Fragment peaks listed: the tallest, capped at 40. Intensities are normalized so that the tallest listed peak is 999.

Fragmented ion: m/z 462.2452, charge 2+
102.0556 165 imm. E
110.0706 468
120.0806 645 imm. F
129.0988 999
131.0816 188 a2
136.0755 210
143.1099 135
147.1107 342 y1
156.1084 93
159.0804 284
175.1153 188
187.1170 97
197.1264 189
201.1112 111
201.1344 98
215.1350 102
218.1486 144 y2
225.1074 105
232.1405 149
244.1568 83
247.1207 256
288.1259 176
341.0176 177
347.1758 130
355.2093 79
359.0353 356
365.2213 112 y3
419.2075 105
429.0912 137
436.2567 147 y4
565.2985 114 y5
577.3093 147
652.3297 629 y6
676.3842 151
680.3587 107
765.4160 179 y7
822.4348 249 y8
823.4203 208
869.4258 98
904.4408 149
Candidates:
1. TGLSEAFAK, near certain, 99%
Chemical formula: C41H66N10O14; Calculated mass: 922.4760 Da; Cleavages seen: 8 of 8; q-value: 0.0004; Measured neutral mass: 922.476 Da

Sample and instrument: Proteins were digested with trypsin.